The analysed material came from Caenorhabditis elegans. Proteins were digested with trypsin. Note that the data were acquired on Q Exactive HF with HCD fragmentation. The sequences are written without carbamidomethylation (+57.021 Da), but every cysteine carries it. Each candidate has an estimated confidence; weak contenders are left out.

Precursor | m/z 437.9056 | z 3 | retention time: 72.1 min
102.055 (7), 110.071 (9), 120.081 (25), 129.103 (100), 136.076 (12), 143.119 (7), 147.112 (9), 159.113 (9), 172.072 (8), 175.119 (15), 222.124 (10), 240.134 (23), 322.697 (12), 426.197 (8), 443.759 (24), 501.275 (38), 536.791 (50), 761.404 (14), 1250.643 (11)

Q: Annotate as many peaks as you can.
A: 175.12 -> y1 +R, 322.70 -> y5++, 443.76 -> y7++ +IE, 501.28 -> y8++ +D, 536.79 -> y9++ +A, 240.13 -> b2 +[-17.0265]-QK, 426.20 -> b4 +AD, 222.12 -> b2-H2O, 102.06 -> imm E

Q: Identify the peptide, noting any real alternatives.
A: [-17.0265]-QKADIELAERR
Confidence: 0.99

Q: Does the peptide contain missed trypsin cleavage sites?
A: 2 altogether: after K2 and R10.

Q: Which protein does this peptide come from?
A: STI1 domain-containing protein (hip-1, G5EE04), residues 242 to 252.

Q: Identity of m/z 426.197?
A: The ion observed at m/z 426.197 is b4. It represents the first 4 residues (QKAD), charge 1+.

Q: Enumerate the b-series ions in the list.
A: b2 and b4.